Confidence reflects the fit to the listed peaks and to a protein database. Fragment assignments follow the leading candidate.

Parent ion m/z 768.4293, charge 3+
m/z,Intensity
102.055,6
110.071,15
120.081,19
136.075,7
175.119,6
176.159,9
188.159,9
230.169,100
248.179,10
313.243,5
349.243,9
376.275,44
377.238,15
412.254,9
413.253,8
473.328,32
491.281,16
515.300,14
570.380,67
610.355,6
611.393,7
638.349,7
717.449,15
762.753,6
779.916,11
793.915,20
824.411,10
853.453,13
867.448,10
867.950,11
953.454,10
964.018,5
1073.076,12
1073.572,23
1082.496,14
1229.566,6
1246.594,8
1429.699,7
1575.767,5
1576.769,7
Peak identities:
  102.055 immonium E
  120.081 immonium F
  230.169 tag ion
  349.243 a1
  376.275 y1
  377.238 b1
  473.328 y2
  491.281 b2
  570.380 y3
  610.355 a3
  611.393 y6^2
  638.349 b3
  717.449 y4
  762.753 p-NH3^3
  793.915 b9^2
  824.411 b5
  867.448 b10^2
  867.950 b10^2 isotope
  953.454 b6
  964.018 y12^2
  1082.496 b7
  1229.566 b8
Ranked matches:
#1 [TMT6plex]-FNFGEEEFK[TMT6plex]FPPK[TMT6plex], probability 99%
PTMs: a TMT 6/10/11-plex tag on the N-terminus, a TMT 6/10/11-plex tag on K9 and a TMT 6/10/11-plex tag on K13 | Monoisotopic mass: 2302.2606 Da | Explained intensity: 71% | Bonds covered: 11 of 12 | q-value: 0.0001 | Protein match: ATP-dependent RNA helicase DDX1 (DDX1, Q92499) | Species: Homo sapiens | Precursor neutral mass: 2302.266 Da

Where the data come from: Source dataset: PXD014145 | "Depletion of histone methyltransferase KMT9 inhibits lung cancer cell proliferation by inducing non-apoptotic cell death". The sample under study is from Homo sapiens. Peptides were produced with trypsin as the protease. The instrument was Q Exactive, and the fragmentation method was HCD.